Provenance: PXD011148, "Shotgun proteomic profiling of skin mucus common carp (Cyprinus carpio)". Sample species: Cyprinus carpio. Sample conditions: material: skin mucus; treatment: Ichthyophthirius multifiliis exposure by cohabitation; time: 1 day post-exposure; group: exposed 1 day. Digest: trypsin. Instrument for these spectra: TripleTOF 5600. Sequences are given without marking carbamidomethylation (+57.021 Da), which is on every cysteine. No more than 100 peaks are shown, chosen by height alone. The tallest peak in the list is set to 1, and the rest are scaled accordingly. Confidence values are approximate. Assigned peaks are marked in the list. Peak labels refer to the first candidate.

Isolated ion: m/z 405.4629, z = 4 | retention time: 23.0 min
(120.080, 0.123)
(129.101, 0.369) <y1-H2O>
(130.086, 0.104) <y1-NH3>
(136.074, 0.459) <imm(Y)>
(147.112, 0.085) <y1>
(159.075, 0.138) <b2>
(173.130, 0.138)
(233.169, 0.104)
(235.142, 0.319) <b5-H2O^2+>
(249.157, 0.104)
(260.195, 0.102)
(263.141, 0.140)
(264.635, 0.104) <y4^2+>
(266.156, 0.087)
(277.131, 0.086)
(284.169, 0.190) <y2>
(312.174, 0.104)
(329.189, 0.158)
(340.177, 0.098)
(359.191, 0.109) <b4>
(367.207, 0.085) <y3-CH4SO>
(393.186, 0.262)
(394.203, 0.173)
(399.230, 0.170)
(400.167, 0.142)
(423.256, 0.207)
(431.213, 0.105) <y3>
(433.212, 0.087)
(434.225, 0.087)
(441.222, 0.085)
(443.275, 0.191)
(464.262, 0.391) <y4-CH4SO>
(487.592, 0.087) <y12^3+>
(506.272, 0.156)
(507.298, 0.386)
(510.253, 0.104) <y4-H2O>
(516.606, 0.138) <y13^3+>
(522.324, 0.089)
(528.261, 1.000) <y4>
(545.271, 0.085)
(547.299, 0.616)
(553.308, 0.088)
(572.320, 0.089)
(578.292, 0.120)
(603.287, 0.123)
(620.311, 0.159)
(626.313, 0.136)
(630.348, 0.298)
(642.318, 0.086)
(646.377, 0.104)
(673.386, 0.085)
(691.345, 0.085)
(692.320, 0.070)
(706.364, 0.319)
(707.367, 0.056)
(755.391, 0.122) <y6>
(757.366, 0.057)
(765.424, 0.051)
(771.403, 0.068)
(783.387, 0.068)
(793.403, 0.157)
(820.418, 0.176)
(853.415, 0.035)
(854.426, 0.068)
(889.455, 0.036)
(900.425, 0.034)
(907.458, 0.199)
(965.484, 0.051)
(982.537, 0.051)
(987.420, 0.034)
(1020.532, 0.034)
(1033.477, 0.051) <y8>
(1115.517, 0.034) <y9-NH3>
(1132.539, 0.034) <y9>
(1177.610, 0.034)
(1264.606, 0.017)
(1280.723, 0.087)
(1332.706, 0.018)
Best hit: ASSLKVDYNLPM(+15.99)HK
Match confidence: near certain, 99%
Mass error: +2.5 ppm; Explained intensity: 36%; Backbone bonds with an ion: 10 of 13; Residues the ladder does not order: S3-L4, D7-Y8, N9-L10